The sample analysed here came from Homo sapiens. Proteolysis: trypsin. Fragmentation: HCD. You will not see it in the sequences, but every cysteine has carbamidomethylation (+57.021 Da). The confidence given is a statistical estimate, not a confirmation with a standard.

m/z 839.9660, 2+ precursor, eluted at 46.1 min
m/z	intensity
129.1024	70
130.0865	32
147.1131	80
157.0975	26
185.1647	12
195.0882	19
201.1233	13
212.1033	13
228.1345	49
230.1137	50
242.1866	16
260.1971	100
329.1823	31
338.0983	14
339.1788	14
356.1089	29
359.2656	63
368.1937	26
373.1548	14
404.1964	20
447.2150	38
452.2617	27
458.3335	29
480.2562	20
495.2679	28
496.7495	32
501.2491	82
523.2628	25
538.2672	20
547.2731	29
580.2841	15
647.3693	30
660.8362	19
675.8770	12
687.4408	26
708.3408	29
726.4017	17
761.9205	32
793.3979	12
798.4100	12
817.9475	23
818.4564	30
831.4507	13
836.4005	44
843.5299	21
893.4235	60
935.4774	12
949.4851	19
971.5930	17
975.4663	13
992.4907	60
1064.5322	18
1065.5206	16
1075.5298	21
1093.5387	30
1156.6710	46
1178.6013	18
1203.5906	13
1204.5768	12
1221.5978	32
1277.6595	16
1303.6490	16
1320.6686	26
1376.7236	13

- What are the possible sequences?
    (+43.01)-IATGHGQQGVTQVVLK	secure, 99%

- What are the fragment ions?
  y1 147.1131, y2 260.1971, y3 359.2656, y4 458.3335, y6 687.4408, y8 843.5299, y9 971.5930, y11 1156.6710, y12(2+) 647.3693, y13(2+) 675.8770, y14(2+) 726.4017, y15(2+) 761.9205, b1 157.0975, b2 228.1345, b3 329.1823, b5 523.2628, b6 580.2841, b7 708.3408, b8 836.4005, b9 893.4235, b9(2+) 447.2150, b10 992.4907, b10(2+) 496.7495, b11 1093.5387, b11(2+) 547.2731, b12 1221.5978, b13 1320.6686, b13(2+) 660.8362, y1-17 130.0865, y2-18 242.1866, b4-18 368.1937, b10-17 975.4663, b11-18 1075.5298, b11-18(2+) 538.2672, b12-18 1203.5906, b12-17 1204.5768, b13-17 1303.6490, a1 129.1024, a5 495.2679, prec-17(2+) 831.4507, internal GH 195.0882, internal VT 201.1233, internal TQ-18 212.1033, internal TQ 230.1137

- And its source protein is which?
  Host cell factor 1 (HCFC1, P51610), residues 821 to 836.

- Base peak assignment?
  m/z 260.1971: y2, the last 2 residues (LK), charge 1+.

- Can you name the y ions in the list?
  y1, y2, y3, y4, y6, y8, y9, y11, y12, y13, y14 and y15.